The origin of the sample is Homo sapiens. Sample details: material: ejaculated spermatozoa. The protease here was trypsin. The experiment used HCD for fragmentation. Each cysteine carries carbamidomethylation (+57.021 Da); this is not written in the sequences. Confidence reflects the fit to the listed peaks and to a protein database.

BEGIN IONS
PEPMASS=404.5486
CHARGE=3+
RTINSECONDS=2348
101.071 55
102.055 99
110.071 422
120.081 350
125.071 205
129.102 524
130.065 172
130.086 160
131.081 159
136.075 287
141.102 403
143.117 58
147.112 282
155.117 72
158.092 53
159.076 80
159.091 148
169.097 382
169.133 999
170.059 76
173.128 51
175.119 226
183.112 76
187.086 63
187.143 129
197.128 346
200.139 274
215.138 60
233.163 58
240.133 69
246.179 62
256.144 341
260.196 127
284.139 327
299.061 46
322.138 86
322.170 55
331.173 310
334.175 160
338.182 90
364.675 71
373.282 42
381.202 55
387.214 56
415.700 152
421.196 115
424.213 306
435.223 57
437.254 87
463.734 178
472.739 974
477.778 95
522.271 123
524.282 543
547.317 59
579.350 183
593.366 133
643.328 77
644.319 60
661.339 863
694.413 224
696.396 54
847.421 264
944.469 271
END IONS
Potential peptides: {"APVPWHSVYR": "99%"}
Theoretical neutral mass: 1210.6247 Da
Share of listed intensity explained: 65%
Species: Homo sapiens
Measured neutral mass: 1210.624 Da
Order not fixed by the main ion series: A1-P2
Fragment assignments:
110.071,imm H
136.075,imm Y
141.102,a2
158.092,y1-NH3
159.091,imm W
169.097,b2
169.133,PV-CO internal
175.119,y1
197.128,PV internal
256.144,PW-CO internal
284.139,PW internal
322.170,y5-H2O²⁺
331.173,y5²⁺
338.182,y2
415.700,y6-NH3²⁺
421.196,PWH internal
424.213,y6²⁺
437.254,y3
463.734,y7-H2O²⁺
472.739,y7²⁺
522.271,y8²⁺
524.282,y4
643.328,y5-H2O
644.319,y5-NH3
661.339,y5
847.421,y6
944.469,y7